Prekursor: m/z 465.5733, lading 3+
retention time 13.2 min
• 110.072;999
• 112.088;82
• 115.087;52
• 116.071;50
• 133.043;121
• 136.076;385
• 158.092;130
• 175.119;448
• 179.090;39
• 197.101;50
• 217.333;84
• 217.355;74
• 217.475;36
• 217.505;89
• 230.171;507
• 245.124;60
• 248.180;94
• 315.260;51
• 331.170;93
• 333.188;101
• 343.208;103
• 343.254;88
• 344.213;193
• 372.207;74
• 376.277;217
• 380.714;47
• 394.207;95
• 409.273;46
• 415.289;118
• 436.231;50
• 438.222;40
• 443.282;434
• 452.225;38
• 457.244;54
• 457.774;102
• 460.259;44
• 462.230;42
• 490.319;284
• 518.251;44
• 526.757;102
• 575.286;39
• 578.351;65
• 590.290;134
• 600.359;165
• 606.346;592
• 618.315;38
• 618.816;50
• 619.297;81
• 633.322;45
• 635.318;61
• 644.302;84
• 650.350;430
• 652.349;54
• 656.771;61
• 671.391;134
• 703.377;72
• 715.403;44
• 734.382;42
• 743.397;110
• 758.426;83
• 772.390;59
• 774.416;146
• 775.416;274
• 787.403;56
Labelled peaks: 175.119 y1 | 343.208 y3 | 635.318 y5 | 734.382 y6 | 331.170 b3^2+ | 462.230 b5^2+ | 526.757 b6^2+ | 575.286 b7^2+ | 158.092 y1-17 | 644.302 b3-17 | 518.251 b6-17^2+ | 633.322 a3 | 112.088 imm. R-17 | 133.043 imm. C(cam) | 136.076 imm. Y | 230.171 intact tag
Best candidate: [+229.1629]-C[+57.0215]RDVYEPAR (prob. 0.99)
Mods: a TMT 6/10/11-plex tag on the N-terminus and carbamidomethylation on C1; Calculated monoisotopic mass: 1393.6975 Da; Share of listed intensity explained: 27%; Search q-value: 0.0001; Protein: ADP-ribosylhydrolase ARH3 (Adprs, F7FP45); Position in protein: 138-146; Protein's organism: Rattus norvegicus; Neutral mass: 1393.698 Da

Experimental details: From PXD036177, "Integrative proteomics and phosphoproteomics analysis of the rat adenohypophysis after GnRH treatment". The sample was taken from Rattus norvegicus. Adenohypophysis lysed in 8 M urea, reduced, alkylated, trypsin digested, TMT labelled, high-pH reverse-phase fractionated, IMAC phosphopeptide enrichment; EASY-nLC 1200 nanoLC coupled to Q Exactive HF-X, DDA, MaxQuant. Peptides were generated by digestion with trypsin. Tandem mass spectra were obtained by HCD.